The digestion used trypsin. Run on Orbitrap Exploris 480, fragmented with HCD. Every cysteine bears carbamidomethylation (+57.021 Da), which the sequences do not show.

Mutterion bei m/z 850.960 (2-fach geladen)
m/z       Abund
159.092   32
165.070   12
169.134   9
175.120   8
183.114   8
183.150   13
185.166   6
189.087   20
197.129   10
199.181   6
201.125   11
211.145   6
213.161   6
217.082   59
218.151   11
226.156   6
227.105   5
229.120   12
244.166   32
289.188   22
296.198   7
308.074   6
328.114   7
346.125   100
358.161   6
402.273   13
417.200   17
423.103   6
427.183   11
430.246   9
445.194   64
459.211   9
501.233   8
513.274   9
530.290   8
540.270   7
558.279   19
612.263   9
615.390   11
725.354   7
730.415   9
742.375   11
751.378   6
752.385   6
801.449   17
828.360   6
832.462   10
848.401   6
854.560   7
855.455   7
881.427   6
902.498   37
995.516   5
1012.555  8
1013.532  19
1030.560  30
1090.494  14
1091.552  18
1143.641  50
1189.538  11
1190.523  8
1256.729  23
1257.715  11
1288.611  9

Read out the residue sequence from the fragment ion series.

Precursor m/z 850.960, charge 2+, neutral mass 1699.905 Da.

From the C-terminus, the y series, with water plus one proton (19.018) as its origin:
y2 218.151: +199.133 = possibly A + K
y3 289.188: +71.037 = A
y4 402.273: +113.085 = L/I
y6 615.390: +213.117 = possibly G + R, or N + V
y7 730.415: +115.025 = D
y8 801.449: +71.034 = A
y9 902.498: +101.049 = T
y10 1030.560: +128.062 = Q
y11 1143.641: +113.081 = L/I
y12 1256.729: +113.088 = L/I
Delta mass, final y ion to intact peptide (MH+): 444.18 = a stretch that the mass alone does not identify

b series, read from the N-terminus, beginning at a proton (1.007):
b2 217.082: +216.075 = possibly D + T, or E + S
b3 346.125: +129.043 = E
b4 445.194: +99.069 = V
b5 558.279: +113.085 = L/I

Sequence with mass gaps: [gap 216.075]EVLLQTAD[gap 213.117]LA[gap 199.133]. Each L may be isoleucine.

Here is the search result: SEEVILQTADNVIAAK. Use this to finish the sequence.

SE weighs 216.075, for the gap of 216.075.
NV weighs 213.111, for the gap of 213.117.
AK weighs 199.132, for the gap of 199.133.
Whole peptide: calculated 1699.899 Da, measured 1699.905.

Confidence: secure, 99%
Assigned peaks:
- y2, 218.151
- y3, 289.188
- y4, 402.273
- y6, 615.390
- y7, 730.415
- y8, 801.449
- y9, 902.498
- y10, 1030.560
- y11, 1143.641
- y12, 1256.729
- b2, 217.082
- b3, 346.125
- b4, 445.194
- b5, 558.279
- y2-NH3, 201.125
- y10-H2O, 1012.555
- y10-NH3, 1013.532
- b3-H2O, 328.114
- b4-H2O, 427.183
- b5-H2O, 540.270
- a2, 189.087
- a4, 417.200
- internal VI-CO, 185.166
- internal VI, 213.161
- internal EV, 229.120
- internal EEV, 358.161